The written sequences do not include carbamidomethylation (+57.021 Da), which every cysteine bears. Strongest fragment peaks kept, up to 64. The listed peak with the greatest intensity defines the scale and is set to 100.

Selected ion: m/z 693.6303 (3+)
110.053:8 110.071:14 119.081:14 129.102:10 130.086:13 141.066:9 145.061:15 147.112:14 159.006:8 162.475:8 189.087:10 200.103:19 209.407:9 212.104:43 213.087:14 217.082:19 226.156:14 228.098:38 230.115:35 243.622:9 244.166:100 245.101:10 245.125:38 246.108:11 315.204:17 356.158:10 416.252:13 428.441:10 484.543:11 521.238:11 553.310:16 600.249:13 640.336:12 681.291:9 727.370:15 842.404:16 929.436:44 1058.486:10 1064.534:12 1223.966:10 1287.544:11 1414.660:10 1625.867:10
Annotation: 110.07 immonium H, 129.10 y1-H2O, 130.09 y1-NH3, 145.06 b2, 147.11 y1, 189.09 int(TS), 212.10 int(TQ-H2O), 217.08 int(SE), 226.16 y2-H2O, 228.10 b3-H2O, 230.12 int(TQ), 244.17 y2, 246.11 b3, 315.20 y3, 356.16 b4-H2O, 416.25 y4, 553.31 y5, 640.34 y6, 727.37 y7, 842.40 y8, 929.44 y9, 1058.49 y10, 1287.54 y12
Top hit: SGTQTTSENDESDSSHTAPK
Chance of being right: 0.99
Modifications: none | Error: +0.9 ppm | Cleavages seen: 13 of 19 | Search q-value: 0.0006 | Observed mass: 2077.869 Da | Stretches of unproven order: S1-G2, Q4-E8, N9-D10

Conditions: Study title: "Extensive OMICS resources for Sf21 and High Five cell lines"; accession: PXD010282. The study's record names Spodoptera frugiperda and Trichoplusia ni. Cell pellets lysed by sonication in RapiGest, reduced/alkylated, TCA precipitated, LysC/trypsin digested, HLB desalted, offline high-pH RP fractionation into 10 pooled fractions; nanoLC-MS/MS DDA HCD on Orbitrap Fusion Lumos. Conditions of this sample: strain: Sf21; material: cells; extract: tryptic peptides, high pH reversed-phase prefractionated; method: MaxQuant Andromeda peak list, HCD FTMS. Digestion was done with trypsin. Fragment m/z values are singly charged equivalents where a charge could be assigned, and as recorded otherwise.